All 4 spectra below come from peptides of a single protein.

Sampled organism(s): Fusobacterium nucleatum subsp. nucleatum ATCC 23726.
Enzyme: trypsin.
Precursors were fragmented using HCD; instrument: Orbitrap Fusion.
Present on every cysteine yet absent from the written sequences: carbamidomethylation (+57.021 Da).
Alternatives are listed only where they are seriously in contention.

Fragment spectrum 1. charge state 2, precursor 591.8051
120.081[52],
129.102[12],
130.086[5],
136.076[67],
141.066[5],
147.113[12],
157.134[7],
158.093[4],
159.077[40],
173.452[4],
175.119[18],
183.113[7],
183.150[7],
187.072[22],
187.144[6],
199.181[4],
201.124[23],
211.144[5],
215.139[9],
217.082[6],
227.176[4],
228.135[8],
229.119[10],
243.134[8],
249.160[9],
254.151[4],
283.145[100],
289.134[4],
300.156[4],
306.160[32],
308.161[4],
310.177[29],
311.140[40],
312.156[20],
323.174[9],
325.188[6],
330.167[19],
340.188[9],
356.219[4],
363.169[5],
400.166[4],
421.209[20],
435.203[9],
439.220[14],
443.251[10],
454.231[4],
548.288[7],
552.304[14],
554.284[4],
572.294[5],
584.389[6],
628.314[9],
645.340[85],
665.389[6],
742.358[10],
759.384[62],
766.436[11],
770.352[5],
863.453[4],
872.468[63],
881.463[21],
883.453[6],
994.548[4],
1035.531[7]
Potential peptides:
#1 FYINPIEMR (prob. 99%)
What each peak is:
- imm. F, 120.081
- imm. Y, 136.076
- y1-NH3, 158.093
- y1, 175.119
- int PI-CO, 183.150
- int PI, 211.144
- int IE-CO, 215.139
- int IN, 228.135
- int IE, 243.134
- a2, 283.145
- y2-NH3, 289.134
- y2, 306.160
- b2, 311.140
- y5++, 323.174
- int INP, 325.188
- int PIE, 340.188
- y3, 435.203
- int NPIE, 454.231
- y4, 548.288
- y5-NH3, 628.314
- y5, 645.340
- y6-NH3, 742.358
- y6, 759.384
- y7, 872.468
- y8, 1035.531
Probably co-isolated: DAIDTLIEYK (2+, m/z 590.81): y1 147.113, b2 187.072, b3 300.156, y2 310.177, y3 439.220, y4 552.304, y5 665.389, y6 766.436, y7 881.463, y8 994.548

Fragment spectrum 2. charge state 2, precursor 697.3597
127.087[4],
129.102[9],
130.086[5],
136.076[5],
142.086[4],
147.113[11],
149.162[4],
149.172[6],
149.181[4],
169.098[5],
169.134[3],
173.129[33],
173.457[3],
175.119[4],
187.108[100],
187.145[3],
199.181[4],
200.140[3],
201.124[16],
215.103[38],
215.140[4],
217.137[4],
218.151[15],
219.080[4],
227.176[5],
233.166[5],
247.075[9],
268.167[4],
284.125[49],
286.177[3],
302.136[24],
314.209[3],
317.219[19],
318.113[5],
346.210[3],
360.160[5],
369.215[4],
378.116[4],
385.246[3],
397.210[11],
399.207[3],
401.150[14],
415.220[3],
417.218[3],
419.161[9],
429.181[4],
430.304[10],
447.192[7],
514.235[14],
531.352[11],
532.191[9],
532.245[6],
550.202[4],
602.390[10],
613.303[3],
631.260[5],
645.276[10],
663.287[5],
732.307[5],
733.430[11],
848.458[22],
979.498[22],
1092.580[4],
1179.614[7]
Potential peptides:
#1 DVSLMDMATIVAK (prob. 99%)
What each peak is:
- y1-H2O, 129.102
- y1-NH3, 130.086
- y1, 147.113
- a2, 187.108
- int TI-CO, 187.145
- y2-H2O, 200.140
- y2-NH3, 201.124
- b2, 215.103
- int TI, 215.140
- y2, 218.151
- int MD-CO, 219.080
- int MD, 247.075
- int ATI-H2O, 268.167
- b3-H2O, 284.125
- int ATI, 286.177
- b3, 302.136
- int TIV, 314.209
- y3, 317.219
- int DMA, 318.113
- int LMD, 360.160
- int MDM, 378.116
- int ATIV, 385.246
- b4-H2O, 397.210
- b4, 415.220
- int MATI, 417.218
- int DMAT, 419.161
- y4, 430.304
- int SLMD, 447.192
- y5, 531.352
- y6, 602.390
- y7, 733.430
- y8, 848.458
- y9, 979.498
- y10, 1092.580
- y11, 1179.614

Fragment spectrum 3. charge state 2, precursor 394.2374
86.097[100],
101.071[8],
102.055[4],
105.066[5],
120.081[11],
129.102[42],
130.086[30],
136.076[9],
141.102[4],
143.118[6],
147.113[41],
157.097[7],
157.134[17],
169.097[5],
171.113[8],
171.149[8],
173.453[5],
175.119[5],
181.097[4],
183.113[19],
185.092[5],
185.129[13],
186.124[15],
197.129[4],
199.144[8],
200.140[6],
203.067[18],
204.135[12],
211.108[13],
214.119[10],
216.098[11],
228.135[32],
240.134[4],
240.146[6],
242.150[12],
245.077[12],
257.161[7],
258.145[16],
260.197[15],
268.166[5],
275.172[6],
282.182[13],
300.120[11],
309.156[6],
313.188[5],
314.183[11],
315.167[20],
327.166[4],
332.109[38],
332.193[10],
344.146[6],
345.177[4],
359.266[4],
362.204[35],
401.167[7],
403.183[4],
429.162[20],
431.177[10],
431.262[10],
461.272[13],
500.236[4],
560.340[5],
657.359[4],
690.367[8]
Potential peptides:
#1 LNVVSQK (prob. 99%)
What each peak is:
- imm. L/I, 86.097
- imm. Q, 101.071
- y1-H2O, 129.102
- y1-NH3, 130.086
- y1, 147.113
- a2, 200.140
- b2-NH3, 211.108
- b2, 228.135
- y2-H2O, 257.161
- y2-NH3, 258.145
- y2, 275.172
- int NVV, 313.188
- int VSQ, 315.167
- y3-NH3, 345.177
- y3, 362.204
- y4, 461.272
- y5, 560.340
- y6-NH3, 657.359

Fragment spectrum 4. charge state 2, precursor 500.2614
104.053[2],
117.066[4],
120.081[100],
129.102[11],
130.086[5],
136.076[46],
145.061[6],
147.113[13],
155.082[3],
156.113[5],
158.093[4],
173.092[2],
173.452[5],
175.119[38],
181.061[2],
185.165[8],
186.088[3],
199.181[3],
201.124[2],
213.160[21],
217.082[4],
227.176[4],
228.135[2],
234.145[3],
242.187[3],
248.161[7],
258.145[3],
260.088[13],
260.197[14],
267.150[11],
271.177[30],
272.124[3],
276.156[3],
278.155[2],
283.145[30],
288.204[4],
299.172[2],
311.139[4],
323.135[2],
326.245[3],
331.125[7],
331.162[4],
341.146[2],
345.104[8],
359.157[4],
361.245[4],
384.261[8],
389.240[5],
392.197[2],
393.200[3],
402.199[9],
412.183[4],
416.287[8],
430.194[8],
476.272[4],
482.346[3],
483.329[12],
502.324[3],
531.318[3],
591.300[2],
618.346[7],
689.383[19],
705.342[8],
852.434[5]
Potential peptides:
#1 FYASDGVLK (prob. 99%)
What each peak is:
- imm. F, 120.081
- y1-H2O, 129.102
- y1-NH3, 130.086
- imm. Y, 136.076
- y1, 147.113
- int VL-CO, 185.165
- int VL, 213.160
- y2-H2O, 242.187
- int SDG, 260.088
- y2, 260.197
- int DGV, 272.124
- a2, 283.145
- b2, 311.139
- int ASDG, 331.125
- int SDGV, 359.157
- y4, 416.287
- y5, 531.318
- y6, 618.346
- y7, 689.383

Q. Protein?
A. Phosphoribosylformylglycinamidine synthase (purL, D5RA32).

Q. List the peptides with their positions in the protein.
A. FYINPIEMR (141-149), DVSLMDMATIVAK (269-281), LNVVSQK (652-658), FYASDGVLK (1162-1170).

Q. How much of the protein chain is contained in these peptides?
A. Covered: 38 of 1249 residues = 3%.